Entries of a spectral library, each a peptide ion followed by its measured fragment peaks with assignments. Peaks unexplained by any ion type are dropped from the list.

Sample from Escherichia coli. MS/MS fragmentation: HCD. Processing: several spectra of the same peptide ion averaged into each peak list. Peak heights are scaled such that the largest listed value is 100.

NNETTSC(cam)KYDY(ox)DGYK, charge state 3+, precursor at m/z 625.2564
129.10 [100] [y1-H2O]; 130.09 [40] [y1-NH3]; 136.08 [38] [Y immonium]; 147.11 [53] [y1]; 212.07 [43] [b2-NH3];
229.09 [36] [b2]; 341.11 [13] [b3-NH3]; 367.20 [68] [y3]; 482.22 [13] [y4]; 614.25 [13] [y9²⁺];
657.77 [25] [y10²⁺]; 661.28 [27] [y5]; 708.29 [14] [y11²⁺]; 758.82 [12] [y12²⁺]; 759.32 [17] [y12²⁺+i];
776.31 [14] [y6]; 939.37 [41] [y7]; 1067.47 [13] [y8]
Match probability: 99%